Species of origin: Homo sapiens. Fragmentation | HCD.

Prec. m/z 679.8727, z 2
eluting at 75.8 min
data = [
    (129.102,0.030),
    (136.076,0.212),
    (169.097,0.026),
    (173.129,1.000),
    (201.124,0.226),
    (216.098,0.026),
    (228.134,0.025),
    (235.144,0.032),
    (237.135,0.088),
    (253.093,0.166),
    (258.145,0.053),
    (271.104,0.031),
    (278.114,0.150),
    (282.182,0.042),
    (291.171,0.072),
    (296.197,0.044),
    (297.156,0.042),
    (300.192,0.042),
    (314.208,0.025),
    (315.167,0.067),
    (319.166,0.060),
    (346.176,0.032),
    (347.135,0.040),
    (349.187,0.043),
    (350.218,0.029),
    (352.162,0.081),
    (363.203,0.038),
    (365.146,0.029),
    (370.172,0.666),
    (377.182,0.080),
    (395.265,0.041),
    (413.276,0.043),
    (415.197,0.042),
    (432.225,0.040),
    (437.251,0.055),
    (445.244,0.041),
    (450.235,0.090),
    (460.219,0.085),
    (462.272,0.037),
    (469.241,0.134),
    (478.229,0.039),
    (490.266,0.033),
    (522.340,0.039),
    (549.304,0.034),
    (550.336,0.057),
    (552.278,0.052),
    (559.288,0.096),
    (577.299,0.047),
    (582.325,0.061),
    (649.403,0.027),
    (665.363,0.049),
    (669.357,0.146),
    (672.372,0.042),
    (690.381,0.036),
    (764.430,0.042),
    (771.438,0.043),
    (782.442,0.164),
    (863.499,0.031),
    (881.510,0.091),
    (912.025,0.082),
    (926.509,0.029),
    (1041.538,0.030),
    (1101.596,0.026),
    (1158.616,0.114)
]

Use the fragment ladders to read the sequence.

The neutral mass calculated from the precursor m/z 679.8727 and charge 2+ is 1357.731 Da.

y series, reading in from the C-terminus, initial value water plus a proton (19.018):
y(n) 370.172: +351.154 = a gap of unknown composition
y(n) 469.241: +99.069 = V
y(n) 582.325: +113.084 = L/I
y(n) 669.357: +87.032 = S
y(n) 782.442: +113.085 = L/I
y(n) 881.510: +99.068 = V
y(n) 1101.596: +220.086 = a gap that could be G + Y
y(n) 1158.616: +57.020 = G
From the last y ion up to MH+: 200.12 = a gap that could be L/I + S, or T + V

The b series goes from the N-terminus, and its starting value is a proton (1.007):
b2 201.124: +200.117 = a gap that could be L/I + S, or T + V
b3 258.145: +57.021 = G
b4 315.167: +57.022 = G
b5 478.229: +163.062 = Y
b6 577.299: +99.070 = V
b7 690.381: +113.082 = L/I

The steps fix [200.117 Da]GGYVLSLV[351.154 Da], where a mass stands for residues that they leave open. Mass does not tell L from I, so L stands for either.

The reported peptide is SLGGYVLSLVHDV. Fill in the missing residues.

- SL: calculated 200.116, observed 200.117
- HDV: calculated 351.154, observed 351.154
The whole peptide comes to 1357.724 Da, against 1357.731 measured.

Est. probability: 99%
Fragment annotation:
370.172,y3
469.241,y4
582.325,y5
669.357,y6
782.442,y7
881.510,y8
1101.596,y10
1158.616,y11
201.124,b2
258.145,b3
315.167,b4
478.229,b5
577.299,b6
690.381,b7
352.162,y3-H2O
764.430,y7-H2O
863.499,y8-H2O
297.156,b4-H2O
460.219,b5-H2O
559.288,b6-H2O
672.372,b7-H2O
173.129,a2
450.235,a5
549.304,a6
228.134,int LGG
237.135,int VH
253.093,int HD
278.114,int GGY
282.182,int VLS-H2O
296.197,int LSL-H2O
300.192,int VLS
314.208,int LSL
350.218,int LVH
377.182,int GGYV
413.276,int VLSL
437.251,int SLVH
136.076,Y immonium